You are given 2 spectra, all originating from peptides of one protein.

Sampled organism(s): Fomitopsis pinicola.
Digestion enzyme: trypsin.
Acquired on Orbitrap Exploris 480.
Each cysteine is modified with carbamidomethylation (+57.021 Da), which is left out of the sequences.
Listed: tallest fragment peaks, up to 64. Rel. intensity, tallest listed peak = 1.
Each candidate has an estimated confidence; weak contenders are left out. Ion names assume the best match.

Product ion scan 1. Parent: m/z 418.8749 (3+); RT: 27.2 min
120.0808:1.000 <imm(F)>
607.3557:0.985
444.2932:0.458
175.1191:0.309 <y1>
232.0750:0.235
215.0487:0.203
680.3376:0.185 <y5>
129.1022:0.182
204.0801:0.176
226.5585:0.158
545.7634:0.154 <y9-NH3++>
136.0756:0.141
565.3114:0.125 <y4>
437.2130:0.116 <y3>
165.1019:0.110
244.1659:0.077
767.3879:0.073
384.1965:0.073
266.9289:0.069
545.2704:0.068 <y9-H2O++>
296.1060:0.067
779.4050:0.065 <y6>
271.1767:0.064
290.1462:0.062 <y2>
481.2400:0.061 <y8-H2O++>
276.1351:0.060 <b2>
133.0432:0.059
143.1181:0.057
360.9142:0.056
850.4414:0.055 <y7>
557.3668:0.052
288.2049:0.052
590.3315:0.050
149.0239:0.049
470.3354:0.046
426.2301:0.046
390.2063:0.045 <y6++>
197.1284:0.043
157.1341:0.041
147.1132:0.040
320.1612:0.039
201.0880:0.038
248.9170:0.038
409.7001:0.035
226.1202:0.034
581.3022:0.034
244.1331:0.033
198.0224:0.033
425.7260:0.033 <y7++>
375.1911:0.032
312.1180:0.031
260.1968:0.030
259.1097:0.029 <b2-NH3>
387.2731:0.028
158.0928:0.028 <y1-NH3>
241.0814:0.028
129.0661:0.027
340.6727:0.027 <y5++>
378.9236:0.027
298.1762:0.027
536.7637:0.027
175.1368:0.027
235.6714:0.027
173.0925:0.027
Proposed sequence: FQEAVDKFDR (confidence 99%)

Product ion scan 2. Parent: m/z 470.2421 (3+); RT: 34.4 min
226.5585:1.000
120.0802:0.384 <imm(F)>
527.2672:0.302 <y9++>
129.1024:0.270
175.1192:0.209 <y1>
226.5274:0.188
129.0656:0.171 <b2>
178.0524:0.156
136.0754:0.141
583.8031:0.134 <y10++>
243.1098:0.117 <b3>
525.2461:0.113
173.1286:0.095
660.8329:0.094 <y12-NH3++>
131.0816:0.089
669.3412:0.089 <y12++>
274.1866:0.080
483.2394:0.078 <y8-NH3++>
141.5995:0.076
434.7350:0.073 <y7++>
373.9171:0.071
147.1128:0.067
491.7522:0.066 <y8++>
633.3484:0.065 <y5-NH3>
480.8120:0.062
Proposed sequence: AGNLANSMATFRR (confidence 99%)

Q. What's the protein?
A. Uncharacterized protein (FOMPIDRAFT_50029, S8DPV5, Fomitopsis schrenkii).

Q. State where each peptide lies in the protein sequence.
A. AGNLANSMATFRR (108-120), FQEAVDKFDR (145-154).

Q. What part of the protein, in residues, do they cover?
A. 23 of 936 residues; coverage 2%.